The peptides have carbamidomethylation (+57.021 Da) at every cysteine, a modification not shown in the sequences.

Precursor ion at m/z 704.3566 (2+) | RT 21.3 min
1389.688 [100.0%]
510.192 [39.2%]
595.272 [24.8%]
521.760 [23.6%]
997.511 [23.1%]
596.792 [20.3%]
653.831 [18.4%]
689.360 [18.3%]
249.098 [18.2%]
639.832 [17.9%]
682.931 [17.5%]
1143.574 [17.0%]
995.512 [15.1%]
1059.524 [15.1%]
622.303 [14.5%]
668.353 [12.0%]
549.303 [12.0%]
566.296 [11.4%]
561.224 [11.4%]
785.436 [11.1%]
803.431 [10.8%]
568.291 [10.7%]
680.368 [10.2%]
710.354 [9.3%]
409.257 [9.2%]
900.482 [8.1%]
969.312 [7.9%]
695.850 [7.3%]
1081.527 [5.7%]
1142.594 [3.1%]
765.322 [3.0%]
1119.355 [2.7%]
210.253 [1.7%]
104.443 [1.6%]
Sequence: EHNEIVHSIMAK [very likely]
Mods: none
Mass error: +0.7 ppm
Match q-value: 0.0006
Interpreted peaks:
mz,ion
249.098,b2-H2O
510.192,b4
549.303,y5
622.303,b11-H2O 2+
639.832,y11 2+
668.353,y6-H2O
785.436,y7
1059.524,b9

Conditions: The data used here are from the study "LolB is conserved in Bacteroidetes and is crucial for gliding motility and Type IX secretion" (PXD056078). Species of origin: Flavobacterium johnsoniae. Digestion was done with trypsin. Which instrument? timsTOF Pro.